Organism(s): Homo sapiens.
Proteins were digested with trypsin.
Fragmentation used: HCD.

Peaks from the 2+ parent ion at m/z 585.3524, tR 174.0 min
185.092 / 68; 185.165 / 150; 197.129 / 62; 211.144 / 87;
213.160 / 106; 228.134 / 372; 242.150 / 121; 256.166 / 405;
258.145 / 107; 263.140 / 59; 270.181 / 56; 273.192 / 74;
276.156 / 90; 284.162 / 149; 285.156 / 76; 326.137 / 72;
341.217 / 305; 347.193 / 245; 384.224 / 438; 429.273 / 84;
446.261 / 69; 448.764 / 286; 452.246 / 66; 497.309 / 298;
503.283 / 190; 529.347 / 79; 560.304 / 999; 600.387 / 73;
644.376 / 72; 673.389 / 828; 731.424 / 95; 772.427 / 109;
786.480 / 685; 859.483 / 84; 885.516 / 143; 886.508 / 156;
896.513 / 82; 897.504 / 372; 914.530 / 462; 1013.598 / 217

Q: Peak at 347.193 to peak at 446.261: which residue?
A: The peaks are 99.068 apart, matching valine (V) with residue mass 99.068.

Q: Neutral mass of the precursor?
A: It comes to 1168.690 Da, via (m/z − 1.00728) × 2.

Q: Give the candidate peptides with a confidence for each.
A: [Carbamyl]-LVQLLGGVAEK (99%)

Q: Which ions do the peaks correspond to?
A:
276.156 y2
347.193 y3
446.261 y4
503.283 y5
560.304 y6
673.389 y7
914.530 y9
1013.598 y10
256.166 b2
384.224 b3
497.309 b4
258.145 y2-H2O
896.513 y9-H2O
897.504 y9-NH3
448.764 y9-H2O(2+)
228.134 int(VQ)
242.150 int(QL)
285.156 int(GGVA)
341.217 int(VQL)